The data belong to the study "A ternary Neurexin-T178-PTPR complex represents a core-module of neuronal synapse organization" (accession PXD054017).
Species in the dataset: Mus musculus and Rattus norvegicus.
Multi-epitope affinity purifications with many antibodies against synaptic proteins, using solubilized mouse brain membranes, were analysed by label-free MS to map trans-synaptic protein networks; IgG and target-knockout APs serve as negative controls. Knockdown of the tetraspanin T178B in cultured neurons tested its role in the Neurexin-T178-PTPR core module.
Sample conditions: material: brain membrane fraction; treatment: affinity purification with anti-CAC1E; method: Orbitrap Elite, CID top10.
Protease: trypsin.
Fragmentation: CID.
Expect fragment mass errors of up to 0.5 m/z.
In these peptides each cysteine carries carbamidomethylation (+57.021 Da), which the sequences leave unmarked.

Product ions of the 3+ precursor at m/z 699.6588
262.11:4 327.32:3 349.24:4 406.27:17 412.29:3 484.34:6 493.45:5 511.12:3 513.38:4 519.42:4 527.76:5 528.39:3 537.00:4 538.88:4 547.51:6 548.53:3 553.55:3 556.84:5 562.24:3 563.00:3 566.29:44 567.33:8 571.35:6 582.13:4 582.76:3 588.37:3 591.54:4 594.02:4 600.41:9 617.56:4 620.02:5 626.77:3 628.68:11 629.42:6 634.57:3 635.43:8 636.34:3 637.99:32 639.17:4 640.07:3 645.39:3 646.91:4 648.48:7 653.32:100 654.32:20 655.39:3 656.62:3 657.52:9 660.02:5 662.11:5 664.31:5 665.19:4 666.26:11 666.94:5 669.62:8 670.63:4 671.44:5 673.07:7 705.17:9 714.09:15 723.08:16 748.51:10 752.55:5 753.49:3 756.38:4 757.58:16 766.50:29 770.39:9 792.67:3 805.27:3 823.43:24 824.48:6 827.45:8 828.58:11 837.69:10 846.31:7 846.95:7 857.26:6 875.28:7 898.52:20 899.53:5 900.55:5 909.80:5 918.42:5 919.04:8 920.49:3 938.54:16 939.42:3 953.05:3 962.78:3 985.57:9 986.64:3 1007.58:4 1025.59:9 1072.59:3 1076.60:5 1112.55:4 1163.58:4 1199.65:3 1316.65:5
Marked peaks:
m/z 262.11: y2
m/z 349.24: y3
m/z 406.27: y4
m/z 566.29: y5
m/z 653.32: y6
m/z 823.43: y8
m/z 938.54: y9
m/z 1025.59: y10
m/z 513.38: y10²⁺
m/z 1112.55: y11
m/z 556.84: y11²⁺
m/z 1199.65: y12
m/z 600.41: y12²⁺
m/z 671.44: y14²⁺
m/z 756.38: b7
m/z 827.45: b8
m/z 898.52: b9
m/z 985.57: b10
m/z 1072.59: b11
m/z 637.99: b13²⁺
m/z 666.26: b14²⁺
m/z 723.08: b15²⁺
m/z 918.42: b19²⁺
m/z 920.49: y9-H2O
m/z 770.39: y16-H2O²⁺
m/z 657.52: b14-H2O²⁺
m/z 714.09: b15-H2O²⁺
m/z 757.58: b16-H2O²⁺
m/z 837.69: b17-H2O²⁺
m/z 766.50: y7 or b16²⁺
m/z 567.33: y5 isotope
m/z 654.32: y6 isotope
m/z 824.48: y8 isotope
m/z 899.53: b9 isotope
m/z 939.42: y9 isotope
m/z 986.64: b10 isotope
First choice: KPSLNSEAASSSDGLSCGSSR - very strong
Mods: only the fixed ones
Error: +5.0 ppm
Measured neutral mass: 2095.955 Da
Order taken from the database: K1-E7, S20-R21